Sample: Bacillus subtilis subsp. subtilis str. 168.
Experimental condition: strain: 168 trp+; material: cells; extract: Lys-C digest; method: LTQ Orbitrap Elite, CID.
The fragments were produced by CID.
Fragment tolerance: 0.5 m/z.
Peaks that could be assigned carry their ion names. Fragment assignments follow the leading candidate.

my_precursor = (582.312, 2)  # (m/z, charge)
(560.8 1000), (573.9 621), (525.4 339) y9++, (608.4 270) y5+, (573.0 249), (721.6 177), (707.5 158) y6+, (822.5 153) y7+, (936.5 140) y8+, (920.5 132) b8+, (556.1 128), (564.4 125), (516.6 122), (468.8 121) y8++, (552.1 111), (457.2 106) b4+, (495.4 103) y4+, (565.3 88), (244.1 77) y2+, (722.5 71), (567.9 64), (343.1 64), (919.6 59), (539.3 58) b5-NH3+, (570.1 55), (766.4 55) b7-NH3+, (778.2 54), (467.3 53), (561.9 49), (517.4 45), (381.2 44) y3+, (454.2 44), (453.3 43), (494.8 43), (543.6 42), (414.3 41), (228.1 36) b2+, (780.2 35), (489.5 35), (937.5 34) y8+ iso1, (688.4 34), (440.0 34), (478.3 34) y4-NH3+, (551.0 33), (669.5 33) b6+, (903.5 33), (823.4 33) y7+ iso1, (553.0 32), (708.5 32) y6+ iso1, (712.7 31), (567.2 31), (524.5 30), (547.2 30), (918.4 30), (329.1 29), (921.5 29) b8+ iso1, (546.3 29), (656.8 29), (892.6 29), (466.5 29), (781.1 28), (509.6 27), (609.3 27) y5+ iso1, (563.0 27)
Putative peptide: (carb)-ALNDVLNHPK (moderate)